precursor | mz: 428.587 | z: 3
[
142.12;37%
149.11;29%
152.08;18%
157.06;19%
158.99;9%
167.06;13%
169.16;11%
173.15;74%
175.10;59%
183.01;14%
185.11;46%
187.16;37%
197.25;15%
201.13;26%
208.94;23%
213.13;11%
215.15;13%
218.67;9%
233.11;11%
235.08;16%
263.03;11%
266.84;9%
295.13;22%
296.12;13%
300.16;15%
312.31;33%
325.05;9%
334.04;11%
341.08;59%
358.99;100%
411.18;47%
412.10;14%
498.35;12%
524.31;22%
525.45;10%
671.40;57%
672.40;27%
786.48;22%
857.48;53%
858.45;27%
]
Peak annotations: y1 +R (175.10) | y2 +H (312.31) | y3 +V (411.18) | y4 +L (524.31) | y5 +F (671.40) | y6 +D (786.48) | y7 +A (857.48) | b2 +LT (215.15) | b5 +VLA (498.35) | y2-17 (295.13) | a2 (187.16) | y1-18 or y2^2+ (157.06) | y6^3+ or y4^2+ (263.03) | y3 13C (412.10) | y4 13C (525.45) | y5 13C (672.40) | y7 13C (858.45)
Peptide call: LTVLADFLVHR
Confidence: 99%
Mods: none
Molecular formula: C60H98N16O15
Theoretical neutral mass: 1282.7398 Da
Share of listed intensity explained: 46%
Bond coverage: 8 of 10
Source protein: Alpha-keto-acid decarboxylase (kdc, A0R480)
Protein positions: 212-222
Neutral mass: 1282.739 Da
Stretches of unproven order: L1-T2, V3-L4

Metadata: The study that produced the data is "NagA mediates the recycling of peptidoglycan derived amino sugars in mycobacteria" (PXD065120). Species: Mycolicibacterium smegmatis. Conditions of this sample: material: whole cells; medium: Middlebrook 7H9; time: mid-exponential phase (OD600 0.8); genotype: nagA deletion mutant. Proteins were digested with trypsin. Instrument for these spectra: Orbitrap Fusion. The fragment scans are low resolution (about ±0.5 m/z).